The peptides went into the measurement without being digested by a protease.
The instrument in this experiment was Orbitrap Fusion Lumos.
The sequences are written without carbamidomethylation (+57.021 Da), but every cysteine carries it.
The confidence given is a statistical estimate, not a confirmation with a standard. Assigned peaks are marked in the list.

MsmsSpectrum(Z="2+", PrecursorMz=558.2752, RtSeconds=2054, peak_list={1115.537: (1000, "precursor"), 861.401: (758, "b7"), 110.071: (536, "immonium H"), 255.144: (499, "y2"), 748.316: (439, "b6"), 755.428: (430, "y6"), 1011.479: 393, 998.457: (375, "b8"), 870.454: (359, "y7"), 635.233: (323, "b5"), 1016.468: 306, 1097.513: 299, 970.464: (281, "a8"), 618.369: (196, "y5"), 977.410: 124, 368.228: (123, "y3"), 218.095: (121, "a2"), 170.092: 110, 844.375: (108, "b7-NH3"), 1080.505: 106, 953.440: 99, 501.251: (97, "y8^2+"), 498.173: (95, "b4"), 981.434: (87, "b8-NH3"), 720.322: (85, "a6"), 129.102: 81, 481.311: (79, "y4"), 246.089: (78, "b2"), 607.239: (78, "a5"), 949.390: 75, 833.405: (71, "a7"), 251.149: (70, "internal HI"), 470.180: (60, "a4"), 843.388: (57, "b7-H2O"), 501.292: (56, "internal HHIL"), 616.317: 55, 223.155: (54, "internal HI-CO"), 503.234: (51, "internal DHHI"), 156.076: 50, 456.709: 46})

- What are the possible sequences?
  NMDHHILHV
Match confidence: 0.99

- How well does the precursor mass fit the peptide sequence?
  The theoretical m/z is 558.2744, which gives an error of +1.5 ppm.

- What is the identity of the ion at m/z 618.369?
  The annotation at m/z 618.369 is y5, which stands for the last 5 residues (HILHV), charge 1+.